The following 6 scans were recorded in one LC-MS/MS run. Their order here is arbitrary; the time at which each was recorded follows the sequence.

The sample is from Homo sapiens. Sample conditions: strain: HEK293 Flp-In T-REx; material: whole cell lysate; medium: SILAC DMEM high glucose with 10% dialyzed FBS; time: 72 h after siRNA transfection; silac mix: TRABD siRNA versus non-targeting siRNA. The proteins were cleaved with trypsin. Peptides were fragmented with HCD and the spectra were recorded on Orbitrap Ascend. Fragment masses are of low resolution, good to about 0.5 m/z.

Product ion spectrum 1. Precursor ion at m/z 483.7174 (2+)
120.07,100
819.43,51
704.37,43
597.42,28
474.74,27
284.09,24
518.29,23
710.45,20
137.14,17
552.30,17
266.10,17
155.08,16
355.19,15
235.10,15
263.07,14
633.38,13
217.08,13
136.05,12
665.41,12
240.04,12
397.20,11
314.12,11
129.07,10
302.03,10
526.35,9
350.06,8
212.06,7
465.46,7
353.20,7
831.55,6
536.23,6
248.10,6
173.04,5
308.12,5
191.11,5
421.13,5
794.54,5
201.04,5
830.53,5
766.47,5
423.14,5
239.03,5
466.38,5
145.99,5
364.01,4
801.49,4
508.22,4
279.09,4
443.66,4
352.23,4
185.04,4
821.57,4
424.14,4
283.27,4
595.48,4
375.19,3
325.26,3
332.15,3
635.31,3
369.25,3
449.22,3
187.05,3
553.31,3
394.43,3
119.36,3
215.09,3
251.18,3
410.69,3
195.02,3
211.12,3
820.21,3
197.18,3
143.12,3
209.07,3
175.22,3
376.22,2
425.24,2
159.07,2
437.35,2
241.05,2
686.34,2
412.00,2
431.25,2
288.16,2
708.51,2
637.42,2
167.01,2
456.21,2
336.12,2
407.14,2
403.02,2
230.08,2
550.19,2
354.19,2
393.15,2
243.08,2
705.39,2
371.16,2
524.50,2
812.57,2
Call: FDADYAEK[+8.0142], secure, 99%
Fragment ions:
ion	m/z
imm. Y	136.05
y(1)-H2O	137.14
y(1)	155.08
a(2)	235.10
b(2)	263.07
y(2)-H2O	266.10
y(2)	284.09
y(3)	355.19
b(4)-H2O	431.25
b(4)	449.22
prec-H2O++	474.74
y(4)	518.29
y(5)	633.38
y(6)-H2O	686.34
y(6)	704.37
y(6) isotope	705.39
y(7)	819.43
Recorded at 23.2 min

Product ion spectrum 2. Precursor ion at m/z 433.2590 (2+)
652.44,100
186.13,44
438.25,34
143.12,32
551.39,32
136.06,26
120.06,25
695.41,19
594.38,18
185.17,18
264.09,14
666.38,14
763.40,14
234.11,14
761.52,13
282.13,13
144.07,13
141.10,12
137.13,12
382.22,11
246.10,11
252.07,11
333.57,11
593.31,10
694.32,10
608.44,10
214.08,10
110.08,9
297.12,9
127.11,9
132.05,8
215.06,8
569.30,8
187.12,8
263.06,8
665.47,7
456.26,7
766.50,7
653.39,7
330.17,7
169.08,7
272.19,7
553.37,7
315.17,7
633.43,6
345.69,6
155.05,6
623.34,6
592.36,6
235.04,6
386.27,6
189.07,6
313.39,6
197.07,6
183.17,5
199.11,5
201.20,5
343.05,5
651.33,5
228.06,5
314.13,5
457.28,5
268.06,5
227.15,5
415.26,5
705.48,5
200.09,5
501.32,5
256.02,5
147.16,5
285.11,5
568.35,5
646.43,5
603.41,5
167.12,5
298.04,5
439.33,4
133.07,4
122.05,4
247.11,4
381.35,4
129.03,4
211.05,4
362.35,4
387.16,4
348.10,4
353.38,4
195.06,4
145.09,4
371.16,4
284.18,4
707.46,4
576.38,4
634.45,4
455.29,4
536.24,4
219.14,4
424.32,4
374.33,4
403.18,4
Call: NVTLGVPR[+10.0083], secure, 99%
Fragment ions:
ion	m/z
y(1)-H2O	167.12
y(1)	185.17
a(2)	186.13
b(2)-NH3	197.07
b(2)	214.08
y(2)	282.13
b(3)-H2O	297.12
b(3)	315.17
y(3)	381.35
y(4)	438.25
y(4) isotope	439.33
y(5)	551.39
y(6)	652.44
Recorded at 34.4 min

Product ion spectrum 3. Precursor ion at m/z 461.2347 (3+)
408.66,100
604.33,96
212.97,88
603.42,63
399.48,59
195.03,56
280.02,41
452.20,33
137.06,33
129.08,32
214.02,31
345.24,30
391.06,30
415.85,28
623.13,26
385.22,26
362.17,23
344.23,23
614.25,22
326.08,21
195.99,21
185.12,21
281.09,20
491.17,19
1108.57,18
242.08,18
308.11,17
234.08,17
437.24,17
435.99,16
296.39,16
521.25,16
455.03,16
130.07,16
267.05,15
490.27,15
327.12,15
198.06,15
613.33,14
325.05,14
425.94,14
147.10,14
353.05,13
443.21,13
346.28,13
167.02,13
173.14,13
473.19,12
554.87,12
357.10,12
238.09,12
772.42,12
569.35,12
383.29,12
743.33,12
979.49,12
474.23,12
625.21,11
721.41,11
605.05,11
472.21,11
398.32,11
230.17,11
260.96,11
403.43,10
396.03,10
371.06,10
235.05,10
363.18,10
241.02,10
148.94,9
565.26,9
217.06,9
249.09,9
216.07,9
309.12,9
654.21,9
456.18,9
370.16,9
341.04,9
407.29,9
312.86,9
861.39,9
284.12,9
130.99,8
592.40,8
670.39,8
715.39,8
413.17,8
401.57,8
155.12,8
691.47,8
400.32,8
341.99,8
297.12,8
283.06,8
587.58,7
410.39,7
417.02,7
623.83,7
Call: K[+8.0142]HEEEEAK[+8.0142]AER[+10.0083], secure, 99%
Fragment ions:
ion	m/z
y(1)	185.12
y(3)	385.22
b(6)++	396.03
y(7)++	425.94
y(8)++ or b(8)-H2O++	490.27
y(4)	521.25
y(9)++	554.87
y(5)	592.40
y(6)	721.41
b(7)	861.39
y(8)	979.49
y(9)	1108.57
Recorded at 9.8 min

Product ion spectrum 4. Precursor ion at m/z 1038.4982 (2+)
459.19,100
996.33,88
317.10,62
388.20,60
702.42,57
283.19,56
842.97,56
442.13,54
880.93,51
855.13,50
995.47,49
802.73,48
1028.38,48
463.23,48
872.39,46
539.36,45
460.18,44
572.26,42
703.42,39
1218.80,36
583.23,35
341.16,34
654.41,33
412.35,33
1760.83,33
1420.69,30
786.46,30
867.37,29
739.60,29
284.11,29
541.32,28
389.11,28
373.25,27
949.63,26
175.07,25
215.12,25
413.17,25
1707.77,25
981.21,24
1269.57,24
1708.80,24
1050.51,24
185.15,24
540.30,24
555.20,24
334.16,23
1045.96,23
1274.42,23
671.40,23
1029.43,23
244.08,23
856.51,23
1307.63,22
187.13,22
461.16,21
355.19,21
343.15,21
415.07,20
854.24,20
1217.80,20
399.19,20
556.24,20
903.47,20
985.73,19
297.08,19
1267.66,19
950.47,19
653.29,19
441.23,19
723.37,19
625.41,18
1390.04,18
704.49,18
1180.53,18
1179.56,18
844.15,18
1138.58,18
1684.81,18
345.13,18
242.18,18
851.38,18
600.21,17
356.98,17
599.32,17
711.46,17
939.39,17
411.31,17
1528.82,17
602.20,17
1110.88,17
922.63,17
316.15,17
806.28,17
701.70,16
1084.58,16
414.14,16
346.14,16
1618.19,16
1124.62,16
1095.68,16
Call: TLTPAGDLQETFSGMDQVR[+10.0083], secure, 99%
Fragment ions:
ion	m/z
y(1)	185.15
a(2)	187.13
b(2)	215.12
b(3)	316.15
y(3)	412.35
b(6)	541.32
y(11)++	654.41
y(7)	802.73
y(16)++	880.93
y(8)	949.63
y(8) isotope	950.47
y(9)	1050.51
y(10)	1179.56
y(11)	1307.63
y(12)	1420.69
y(16)	1760.83
Recorded at 62.9 min

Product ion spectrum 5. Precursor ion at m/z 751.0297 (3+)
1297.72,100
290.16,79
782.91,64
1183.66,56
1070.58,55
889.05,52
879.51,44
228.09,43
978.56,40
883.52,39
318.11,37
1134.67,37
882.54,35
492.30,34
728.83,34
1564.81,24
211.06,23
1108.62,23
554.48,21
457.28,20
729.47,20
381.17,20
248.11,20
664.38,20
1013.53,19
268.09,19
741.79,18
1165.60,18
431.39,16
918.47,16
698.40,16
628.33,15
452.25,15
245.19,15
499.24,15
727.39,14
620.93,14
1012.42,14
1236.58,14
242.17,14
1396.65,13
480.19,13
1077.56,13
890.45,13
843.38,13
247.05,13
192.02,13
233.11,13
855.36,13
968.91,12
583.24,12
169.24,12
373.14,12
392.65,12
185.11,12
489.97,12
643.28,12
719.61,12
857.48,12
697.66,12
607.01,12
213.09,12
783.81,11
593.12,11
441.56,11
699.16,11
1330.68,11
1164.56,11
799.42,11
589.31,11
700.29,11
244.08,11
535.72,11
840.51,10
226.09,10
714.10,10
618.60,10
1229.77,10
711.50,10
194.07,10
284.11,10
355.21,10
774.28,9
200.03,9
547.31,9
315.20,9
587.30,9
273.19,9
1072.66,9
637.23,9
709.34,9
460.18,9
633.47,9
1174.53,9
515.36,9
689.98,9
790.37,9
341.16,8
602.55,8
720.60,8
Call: VQSC[+57.0215]PDPAVYGVVQSGDHIGR[+10.0083], secure, 99%
Fragment ions:
ion	m/z
y(1)	185.11
b(2)	228.09
y(2)	242.17
b(3)	315.20
y(3)	355.21
y(9)++ or y(14)+++	489.97
y(4)	492.30
y(5)-H2O	589.31
b(12)-H2O++	628.33
y(6)	664.38
y(15)++	782.91
y(16)++	840.51
b(8)	855.36
y(8)	879.51
y(17)++	889.05
y(18)++	968.91
y(9)	978.56
y(19)++	1012.42
y(10)	1077.56
y(11)	1134.67
b(11)	1174.53
y(12)	1297.72
y(15)	1564.81
Recorded at 48.8 min

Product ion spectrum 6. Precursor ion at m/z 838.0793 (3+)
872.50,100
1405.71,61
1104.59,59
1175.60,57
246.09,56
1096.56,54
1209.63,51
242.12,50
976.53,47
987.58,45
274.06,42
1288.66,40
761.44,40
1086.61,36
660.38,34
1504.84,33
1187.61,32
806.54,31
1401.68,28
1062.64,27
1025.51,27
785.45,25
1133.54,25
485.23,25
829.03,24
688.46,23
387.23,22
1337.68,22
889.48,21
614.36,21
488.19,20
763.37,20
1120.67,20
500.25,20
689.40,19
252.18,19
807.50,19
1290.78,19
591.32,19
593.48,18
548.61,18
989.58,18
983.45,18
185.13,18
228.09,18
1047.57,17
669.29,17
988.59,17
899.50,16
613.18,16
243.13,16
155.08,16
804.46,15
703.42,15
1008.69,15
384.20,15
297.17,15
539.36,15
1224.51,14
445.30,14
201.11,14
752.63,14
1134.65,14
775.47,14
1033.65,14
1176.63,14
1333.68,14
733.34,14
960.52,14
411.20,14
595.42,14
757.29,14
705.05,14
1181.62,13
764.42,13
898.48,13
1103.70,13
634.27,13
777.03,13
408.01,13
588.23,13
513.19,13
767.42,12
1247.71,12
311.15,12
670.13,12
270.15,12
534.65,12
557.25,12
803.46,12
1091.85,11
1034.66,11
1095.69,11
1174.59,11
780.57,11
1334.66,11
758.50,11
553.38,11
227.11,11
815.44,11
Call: LSELDDR[+10.0083]ADALQAGASQFETSAAK[+8.0142], secure, 98%
Fragment ions:
ion	m/z
y(1)	155.08
b(2)	201.11
y(3)	297.17
y(4)	384.20
y(8)++	445.30
y(5)	485.23
y(12)++	588.23
y(6)	614.36
b(12)-H2O++	660.38
b(12)++	669.29
b(13)++	705.05
b(14)++	733.34
y(7)	761.44
b(16)-H2O++	803.46
y(8)-NH3	872.50
y(8)	889.48
y(9)	976.53
b(9)	1025.51
y(10)	1047.57
y(11)-H2O	1086.61
b(10)	1096.56
y(11)	1104.59
y(12)	1175.60
y(12) isotope	1176.63
a(11)	1181.62
b(11)	1209.63
b(12)	1337.68
Recorded at 54.2 min